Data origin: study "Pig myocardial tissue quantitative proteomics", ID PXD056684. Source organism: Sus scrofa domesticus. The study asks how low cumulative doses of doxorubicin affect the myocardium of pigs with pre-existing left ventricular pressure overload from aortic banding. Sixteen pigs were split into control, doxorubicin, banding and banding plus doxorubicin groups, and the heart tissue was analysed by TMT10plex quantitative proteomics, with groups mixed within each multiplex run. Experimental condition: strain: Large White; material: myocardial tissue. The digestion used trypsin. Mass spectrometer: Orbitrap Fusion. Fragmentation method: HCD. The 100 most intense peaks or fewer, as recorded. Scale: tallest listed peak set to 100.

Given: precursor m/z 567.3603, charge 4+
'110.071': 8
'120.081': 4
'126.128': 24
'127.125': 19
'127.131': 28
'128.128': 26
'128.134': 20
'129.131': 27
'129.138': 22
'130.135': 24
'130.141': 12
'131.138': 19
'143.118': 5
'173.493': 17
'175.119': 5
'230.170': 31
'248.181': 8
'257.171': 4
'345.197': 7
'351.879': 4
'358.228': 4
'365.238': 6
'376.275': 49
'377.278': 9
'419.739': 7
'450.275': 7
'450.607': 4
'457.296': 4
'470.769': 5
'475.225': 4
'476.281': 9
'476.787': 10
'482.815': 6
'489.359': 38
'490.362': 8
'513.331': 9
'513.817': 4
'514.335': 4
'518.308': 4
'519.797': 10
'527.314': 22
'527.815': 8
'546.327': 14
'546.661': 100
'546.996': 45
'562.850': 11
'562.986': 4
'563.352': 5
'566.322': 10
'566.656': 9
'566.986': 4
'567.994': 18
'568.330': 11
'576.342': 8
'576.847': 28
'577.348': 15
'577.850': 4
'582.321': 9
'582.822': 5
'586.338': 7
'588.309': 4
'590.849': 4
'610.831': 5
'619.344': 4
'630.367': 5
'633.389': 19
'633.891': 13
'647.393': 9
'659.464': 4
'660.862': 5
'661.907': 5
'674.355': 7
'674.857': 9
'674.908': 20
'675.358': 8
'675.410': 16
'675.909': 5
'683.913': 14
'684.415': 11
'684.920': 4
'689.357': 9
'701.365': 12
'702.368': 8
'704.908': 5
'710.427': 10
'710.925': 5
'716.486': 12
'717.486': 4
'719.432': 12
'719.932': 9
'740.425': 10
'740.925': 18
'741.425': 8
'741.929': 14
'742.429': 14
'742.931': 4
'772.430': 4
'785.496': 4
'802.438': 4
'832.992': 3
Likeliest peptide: [TMT6plex]-K[TMT6plex]H[Carbamidomethyl]GNTVLTALGGILK[TMT6plex]
Estimated confidence: 0.70
Alternatives: none of these - 0.30
Observed mass: 2265.412 Da
Fragment ions: y1+ +K[TMT6plex] = 376.28, y2+ +L = 489.36, y4+ +GI = 659.46, y5+ +G = 716.49, b4++ = 476.79, b5++ +T = 527.31, b5+++ = 351.88, b6++ +V = 576.85, b7++ +L = 633.39, b8++ +T = 683.91, b9++ +A = 719.43, b12++ +LGG = 832.99, b5-H2O++ = 518.31, b8-H2O++ = 674.91, b9-H2O++ = 710.43, Imm-H = 110.07, whole tag = 230.17, reporter ion = 126.13, reporter ion = 127.13, reporter ion = 127.13, reporter ion = 128.13, reporter ion = 128.13, reporter ion = 129.13, reporter ion = 129.14, reporter ion = 130.14, reporter ion = 130.14, reporter ion = 131.14, y1+ iso1 = 377.28, y2+ iso1 = 490.36, b5++ iso1 = 527.82, b6++ iso1 = 577.35, b6++ iso2 = 577.85, b7++ iso1 = 633.89, b8-H2O++ iso1 = 675.41, b8-H2O++ iso2 = 675.91, b8++ iso1 = 684.42, b8++ iso2 = 684.92, b9-H2O++ iso1 = 710.93, y5+ iso1 = 717.49, b9++ iso1 = 719.93